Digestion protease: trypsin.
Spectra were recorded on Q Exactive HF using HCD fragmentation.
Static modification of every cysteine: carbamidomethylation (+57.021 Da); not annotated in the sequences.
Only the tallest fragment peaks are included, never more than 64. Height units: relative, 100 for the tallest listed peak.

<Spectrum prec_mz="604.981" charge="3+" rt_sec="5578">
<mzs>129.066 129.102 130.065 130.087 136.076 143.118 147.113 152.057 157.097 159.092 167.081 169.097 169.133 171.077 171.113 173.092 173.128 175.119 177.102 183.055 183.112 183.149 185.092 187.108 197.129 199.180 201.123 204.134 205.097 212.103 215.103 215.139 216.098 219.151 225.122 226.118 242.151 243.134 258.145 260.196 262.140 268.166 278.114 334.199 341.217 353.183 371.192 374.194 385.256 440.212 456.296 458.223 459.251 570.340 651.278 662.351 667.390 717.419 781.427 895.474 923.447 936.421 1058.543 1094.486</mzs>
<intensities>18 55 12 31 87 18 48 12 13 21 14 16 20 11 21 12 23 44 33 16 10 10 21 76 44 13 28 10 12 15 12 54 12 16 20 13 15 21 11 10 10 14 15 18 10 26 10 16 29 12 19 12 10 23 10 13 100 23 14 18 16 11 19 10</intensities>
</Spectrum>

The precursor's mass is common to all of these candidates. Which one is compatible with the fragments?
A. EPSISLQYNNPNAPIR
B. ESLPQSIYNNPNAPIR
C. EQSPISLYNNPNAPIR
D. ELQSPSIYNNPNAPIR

Result: D, ELQSPSIYNNPNAPIR. Matched b and y ions: 9 for A, 9 for B, 9 for C and 12 for D.

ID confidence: very high
Explained peaks:
136.076 Y immonium
175.119 y1+
215.139 a2+
225.122 b2-H2O+
243.134 b2+
334.199 y6++
353.183 b3-H2O+
371.192 b3+
385.256 y3+
440.212 b4-H2O+
456.296 y4+
458.223 b4+
570.340 y5+
667.390 y6+
781.427 y7+
895.474 y8+
1058.543 y9+